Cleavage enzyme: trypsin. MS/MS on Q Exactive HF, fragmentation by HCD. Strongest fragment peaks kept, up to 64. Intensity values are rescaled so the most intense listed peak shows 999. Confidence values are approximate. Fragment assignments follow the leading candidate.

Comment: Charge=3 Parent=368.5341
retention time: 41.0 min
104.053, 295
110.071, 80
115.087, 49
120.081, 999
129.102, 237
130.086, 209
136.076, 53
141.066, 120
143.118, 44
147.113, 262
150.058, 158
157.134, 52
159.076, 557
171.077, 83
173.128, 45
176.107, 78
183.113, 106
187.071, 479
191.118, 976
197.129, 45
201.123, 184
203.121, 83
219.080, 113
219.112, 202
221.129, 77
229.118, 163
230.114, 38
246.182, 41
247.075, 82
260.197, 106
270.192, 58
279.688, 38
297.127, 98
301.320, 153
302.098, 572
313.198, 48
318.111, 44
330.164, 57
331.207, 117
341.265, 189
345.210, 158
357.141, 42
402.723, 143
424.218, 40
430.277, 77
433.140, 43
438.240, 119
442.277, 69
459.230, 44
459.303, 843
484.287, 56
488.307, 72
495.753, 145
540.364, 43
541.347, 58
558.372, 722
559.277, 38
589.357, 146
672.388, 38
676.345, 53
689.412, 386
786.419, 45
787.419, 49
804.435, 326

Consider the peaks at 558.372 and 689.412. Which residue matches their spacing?
Delta = 131.040; match: methionine (M) (residue mass 131.040).

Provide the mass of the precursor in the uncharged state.
Neutral mass: 1102.580 Da; formula: (m/z − 1.00728) × 3.

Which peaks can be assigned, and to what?
- 459.303: y4
- 558.372: y5
- 302.098: int. DAD
- 689.412: y6
- 804.435: y7
- 104.053: Imm-M
- 147.113: y1
- 129.102: y1-H2O
- 130.086: y1-NH3
- 201.123: a2
- 229.118: b2
- 345.210: y6^2
- 495.753: y9^2
- 402.723: y7^2
- 438.240: y8^2
- 442.277: y4-NH3
- 541.347: y5-NH3
- 787.419: y7-NH3
- 313.198: int. VGR
- 318.111: int. ADM
- 433.140: int. DADM
- 246.182: y2
- 279.688: y5^2
- 672.388: y6-NH3

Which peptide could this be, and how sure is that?
IDADMVGRVK (prob. 99%)

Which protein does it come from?
Uridine 5'-monophosphate synthase (Umps, P13439), residues 189 to 198.

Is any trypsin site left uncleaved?
missed=1; after R8.

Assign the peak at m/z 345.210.
m/z 345.210 represents y6^2, namely the last 6 residues (MVGRVK), charge 2+.